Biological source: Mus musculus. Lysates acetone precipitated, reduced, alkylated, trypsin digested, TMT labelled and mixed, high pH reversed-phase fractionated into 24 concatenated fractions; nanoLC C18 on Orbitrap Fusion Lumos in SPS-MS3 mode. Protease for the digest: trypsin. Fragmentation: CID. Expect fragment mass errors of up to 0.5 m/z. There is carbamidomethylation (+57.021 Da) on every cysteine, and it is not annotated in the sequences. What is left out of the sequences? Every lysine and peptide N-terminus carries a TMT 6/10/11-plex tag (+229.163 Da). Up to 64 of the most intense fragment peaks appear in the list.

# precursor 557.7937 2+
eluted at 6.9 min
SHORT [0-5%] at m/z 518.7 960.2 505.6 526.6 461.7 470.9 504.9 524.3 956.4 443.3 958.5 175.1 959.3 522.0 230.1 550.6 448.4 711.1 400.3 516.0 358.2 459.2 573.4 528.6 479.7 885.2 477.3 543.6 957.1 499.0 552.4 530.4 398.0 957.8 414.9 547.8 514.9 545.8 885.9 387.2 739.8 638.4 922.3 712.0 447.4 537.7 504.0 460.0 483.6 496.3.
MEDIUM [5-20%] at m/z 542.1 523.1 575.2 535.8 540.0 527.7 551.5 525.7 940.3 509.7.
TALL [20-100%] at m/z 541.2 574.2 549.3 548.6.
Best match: GATDHTQR
How sure: high, 98%
Modified residues: only the fixed ones
Chemical formula: C42[13C]4H76N15[15N]O16
Theoretical neutral mass: 1113.5730 Da
Matched intensity: 61%
Backbone bonds with an ion: 3 of 7
Protein match: Cytoplasmic dynein 1 heavy chain 1 (Dync1h1, Q9JHU4)
Location: 3846-3853
Species: Mus musculus
Peak assignments:
y1 175.1
y4-H2O 523.1
y4 541.2
y4 isotope 542.1
prec-H2O^2 548.6
b4 574.2
b4 isotope 575.2
b5 711.1
b7 940.3